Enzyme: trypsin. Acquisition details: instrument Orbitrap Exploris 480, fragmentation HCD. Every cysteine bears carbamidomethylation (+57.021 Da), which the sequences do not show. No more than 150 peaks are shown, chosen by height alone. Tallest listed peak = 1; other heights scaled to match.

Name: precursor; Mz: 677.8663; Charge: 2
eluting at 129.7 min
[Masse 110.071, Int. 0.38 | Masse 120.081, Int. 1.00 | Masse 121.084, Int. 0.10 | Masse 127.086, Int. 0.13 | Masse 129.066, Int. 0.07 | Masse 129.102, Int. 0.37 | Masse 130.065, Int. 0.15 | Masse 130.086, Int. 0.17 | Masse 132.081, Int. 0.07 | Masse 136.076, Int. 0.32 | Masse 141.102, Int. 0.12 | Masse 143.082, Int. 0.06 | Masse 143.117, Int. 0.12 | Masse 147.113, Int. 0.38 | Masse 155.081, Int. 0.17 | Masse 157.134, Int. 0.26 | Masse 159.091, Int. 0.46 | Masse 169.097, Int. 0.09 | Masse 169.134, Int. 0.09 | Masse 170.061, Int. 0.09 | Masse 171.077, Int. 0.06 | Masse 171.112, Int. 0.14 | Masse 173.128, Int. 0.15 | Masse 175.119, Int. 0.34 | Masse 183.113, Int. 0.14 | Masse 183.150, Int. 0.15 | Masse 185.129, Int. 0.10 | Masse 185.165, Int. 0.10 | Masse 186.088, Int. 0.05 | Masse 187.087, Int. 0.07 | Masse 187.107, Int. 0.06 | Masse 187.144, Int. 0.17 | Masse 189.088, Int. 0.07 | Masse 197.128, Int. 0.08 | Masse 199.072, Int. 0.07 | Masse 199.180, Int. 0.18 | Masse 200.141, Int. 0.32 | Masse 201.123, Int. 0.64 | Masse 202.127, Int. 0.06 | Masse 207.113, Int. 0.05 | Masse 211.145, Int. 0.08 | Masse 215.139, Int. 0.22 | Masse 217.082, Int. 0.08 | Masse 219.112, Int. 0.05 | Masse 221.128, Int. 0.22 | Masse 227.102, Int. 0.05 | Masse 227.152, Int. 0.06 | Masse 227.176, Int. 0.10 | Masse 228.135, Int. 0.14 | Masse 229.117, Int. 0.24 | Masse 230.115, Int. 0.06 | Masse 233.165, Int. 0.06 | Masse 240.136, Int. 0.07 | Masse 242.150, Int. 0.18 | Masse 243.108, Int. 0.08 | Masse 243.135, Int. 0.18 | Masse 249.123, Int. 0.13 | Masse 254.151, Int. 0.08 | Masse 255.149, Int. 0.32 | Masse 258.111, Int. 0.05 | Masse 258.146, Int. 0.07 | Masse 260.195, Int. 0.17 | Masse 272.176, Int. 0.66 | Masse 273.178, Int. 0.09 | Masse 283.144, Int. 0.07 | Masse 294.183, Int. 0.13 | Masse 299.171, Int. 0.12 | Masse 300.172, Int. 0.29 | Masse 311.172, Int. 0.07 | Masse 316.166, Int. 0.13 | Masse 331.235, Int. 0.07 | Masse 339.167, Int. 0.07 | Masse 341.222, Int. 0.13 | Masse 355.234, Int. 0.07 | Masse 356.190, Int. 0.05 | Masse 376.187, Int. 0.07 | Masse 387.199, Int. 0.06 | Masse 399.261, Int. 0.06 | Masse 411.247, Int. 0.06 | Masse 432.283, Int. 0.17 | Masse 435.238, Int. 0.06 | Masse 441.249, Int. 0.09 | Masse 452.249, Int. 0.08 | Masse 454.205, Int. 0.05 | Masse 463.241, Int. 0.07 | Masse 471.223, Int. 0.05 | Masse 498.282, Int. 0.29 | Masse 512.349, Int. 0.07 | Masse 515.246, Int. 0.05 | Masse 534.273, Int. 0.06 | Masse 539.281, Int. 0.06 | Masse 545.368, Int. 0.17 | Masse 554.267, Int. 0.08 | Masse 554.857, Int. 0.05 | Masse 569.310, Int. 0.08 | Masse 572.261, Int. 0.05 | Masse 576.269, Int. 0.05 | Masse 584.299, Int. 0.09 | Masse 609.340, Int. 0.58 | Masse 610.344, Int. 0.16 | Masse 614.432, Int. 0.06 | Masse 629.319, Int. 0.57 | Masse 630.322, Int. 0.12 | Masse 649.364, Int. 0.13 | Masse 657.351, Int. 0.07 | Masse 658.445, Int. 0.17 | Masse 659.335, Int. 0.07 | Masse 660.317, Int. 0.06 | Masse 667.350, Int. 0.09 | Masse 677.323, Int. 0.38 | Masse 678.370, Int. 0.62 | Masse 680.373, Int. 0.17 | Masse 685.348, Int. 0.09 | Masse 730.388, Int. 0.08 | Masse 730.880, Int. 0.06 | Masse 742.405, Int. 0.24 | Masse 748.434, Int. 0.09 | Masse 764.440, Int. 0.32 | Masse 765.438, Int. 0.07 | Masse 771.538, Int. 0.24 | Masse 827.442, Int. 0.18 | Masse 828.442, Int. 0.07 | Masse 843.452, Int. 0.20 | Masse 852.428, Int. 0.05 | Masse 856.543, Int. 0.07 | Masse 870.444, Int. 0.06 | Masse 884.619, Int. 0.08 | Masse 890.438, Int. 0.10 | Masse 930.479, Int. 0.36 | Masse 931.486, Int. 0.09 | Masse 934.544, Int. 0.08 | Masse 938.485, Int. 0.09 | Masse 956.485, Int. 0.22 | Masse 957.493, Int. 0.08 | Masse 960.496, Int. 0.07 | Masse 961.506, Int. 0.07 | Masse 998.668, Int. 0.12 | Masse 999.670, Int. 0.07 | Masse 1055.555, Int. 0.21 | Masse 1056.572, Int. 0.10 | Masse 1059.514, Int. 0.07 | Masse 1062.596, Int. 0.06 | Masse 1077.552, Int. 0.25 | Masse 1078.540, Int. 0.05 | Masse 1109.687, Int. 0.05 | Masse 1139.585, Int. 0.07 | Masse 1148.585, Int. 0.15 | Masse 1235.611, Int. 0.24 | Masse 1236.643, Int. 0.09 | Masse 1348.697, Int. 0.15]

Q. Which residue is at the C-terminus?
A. It is lysine (K).

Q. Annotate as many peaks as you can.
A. 147.11 is y1; 294.18 is y2; 441.25 is y3; 609.34 is y5; 680.37 is y6; 827.44 is y7; 956.49 is y8; 1055.56 is y9; 300.17 is b2; 129.10 is y1-H2O; 130.09 is y1-NH3; 938.49 is y8-H2O; 272.18 is a2; 240.14 is int(APA); 316.17 is int(FAP); 376.19 is int(VEF); 120.08 is Imm-F; 159.09 is Imm-W; 121.08 is Imm-F M+1; 273.18 is a2 M+1; 610.34 is y5 M+1; 828.44 is y7 M+1; 957.49 is y8 M+1

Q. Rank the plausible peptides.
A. WLVEFAPAFFK
How sure: fairly high
Alternative assignments: none

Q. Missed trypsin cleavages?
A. No missed sites.